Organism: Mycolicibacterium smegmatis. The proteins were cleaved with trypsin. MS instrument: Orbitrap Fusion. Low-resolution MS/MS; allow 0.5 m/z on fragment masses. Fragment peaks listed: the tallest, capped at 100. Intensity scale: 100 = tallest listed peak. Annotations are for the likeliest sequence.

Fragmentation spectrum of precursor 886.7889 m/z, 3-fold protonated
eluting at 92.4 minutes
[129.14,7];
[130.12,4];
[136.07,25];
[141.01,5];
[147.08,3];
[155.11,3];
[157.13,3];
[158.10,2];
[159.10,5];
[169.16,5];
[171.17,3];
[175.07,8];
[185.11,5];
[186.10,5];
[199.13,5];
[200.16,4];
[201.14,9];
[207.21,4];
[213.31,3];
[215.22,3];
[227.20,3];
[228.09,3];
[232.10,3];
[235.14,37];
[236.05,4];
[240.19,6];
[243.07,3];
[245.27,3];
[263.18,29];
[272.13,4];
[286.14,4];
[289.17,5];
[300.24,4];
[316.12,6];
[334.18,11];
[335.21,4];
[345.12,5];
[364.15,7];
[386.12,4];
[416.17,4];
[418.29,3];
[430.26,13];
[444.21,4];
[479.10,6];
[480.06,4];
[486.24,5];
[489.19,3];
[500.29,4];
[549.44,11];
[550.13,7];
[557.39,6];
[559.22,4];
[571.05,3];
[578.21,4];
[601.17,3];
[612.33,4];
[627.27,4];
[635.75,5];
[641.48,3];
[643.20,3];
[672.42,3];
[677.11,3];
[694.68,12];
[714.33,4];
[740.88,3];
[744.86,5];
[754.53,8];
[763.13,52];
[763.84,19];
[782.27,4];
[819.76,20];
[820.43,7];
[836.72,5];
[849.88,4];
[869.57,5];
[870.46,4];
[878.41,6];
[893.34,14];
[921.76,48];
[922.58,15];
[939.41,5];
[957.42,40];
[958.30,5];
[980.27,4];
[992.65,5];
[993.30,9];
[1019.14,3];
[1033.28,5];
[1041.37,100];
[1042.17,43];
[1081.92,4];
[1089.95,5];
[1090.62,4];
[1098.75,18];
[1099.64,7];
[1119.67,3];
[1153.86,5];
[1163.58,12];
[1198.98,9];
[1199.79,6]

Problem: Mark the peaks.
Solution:
y1 +R	175.07
y4 +PTG	430.26
y5 +E	559.22
y10²⁺	549.44
y15²⁺	763.13
y16²⁺ +L	819.76
y17²⁺ +F	893.34
y18²⁺ +G	921.76
y19²⁺ +A	957.42
y21²⁺ +PA	1041.37
y21³⁺	694.68
y22²⁺ +D	1098.75
y24²⁺ +AE	1198.98
b2 +VY	263.18
b3 +A	334.18
b5 +ED	578.21
a2	235.14
b23²⁺ or y23²⁺	1163.58
imm(Y)	136.07

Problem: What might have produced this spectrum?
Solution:
1. VYAEDPAAGFLPTGGDVLGLREPTGR: firm